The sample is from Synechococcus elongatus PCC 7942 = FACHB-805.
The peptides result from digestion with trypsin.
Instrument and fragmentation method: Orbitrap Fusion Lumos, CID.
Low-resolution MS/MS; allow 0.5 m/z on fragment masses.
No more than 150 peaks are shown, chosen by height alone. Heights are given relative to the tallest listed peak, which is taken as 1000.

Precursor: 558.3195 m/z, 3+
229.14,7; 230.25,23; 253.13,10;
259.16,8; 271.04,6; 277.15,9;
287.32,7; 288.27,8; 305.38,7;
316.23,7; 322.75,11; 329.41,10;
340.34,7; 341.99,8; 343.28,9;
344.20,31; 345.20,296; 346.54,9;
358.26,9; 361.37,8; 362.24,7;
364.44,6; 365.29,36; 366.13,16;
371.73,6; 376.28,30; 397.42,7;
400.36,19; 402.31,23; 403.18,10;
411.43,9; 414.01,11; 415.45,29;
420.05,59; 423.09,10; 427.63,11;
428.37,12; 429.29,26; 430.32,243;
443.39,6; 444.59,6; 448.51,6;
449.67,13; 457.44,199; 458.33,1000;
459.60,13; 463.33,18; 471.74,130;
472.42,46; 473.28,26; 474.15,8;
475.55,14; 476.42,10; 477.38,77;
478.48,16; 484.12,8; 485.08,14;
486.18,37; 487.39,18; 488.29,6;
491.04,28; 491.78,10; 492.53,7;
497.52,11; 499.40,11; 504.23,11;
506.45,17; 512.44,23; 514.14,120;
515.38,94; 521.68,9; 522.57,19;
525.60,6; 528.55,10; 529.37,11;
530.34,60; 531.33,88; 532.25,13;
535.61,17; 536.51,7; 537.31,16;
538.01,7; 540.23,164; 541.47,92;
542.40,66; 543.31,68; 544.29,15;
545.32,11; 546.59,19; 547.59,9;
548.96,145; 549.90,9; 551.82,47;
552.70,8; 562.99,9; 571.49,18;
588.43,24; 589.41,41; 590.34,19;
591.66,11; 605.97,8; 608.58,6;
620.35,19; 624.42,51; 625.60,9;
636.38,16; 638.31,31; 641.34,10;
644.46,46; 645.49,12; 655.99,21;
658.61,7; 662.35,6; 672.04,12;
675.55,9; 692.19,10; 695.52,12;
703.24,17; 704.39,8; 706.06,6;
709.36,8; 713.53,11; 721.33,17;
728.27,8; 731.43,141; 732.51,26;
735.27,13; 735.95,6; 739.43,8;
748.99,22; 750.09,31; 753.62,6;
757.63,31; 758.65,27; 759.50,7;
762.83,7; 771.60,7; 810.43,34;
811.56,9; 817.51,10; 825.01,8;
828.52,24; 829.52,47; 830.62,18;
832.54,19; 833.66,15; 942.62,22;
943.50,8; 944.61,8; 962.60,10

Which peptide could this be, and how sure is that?
[+229.1629]-IEVSGNISLENIR
Confidence: firm, 99%

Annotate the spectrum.
402.31 y3, 415.45 b6^2, 471.74 b7^2, 472.42 b2, 531.33 y4, 532.25 y4+i, 551.82 y10^2, 644.46 y5, 645.49 y5+i, 731.43 y6, 732.51 y6+i, 750.09 b12^2, 829.52 b6, 830.62 b6+i, 942.62 b7, 943.50 b7+i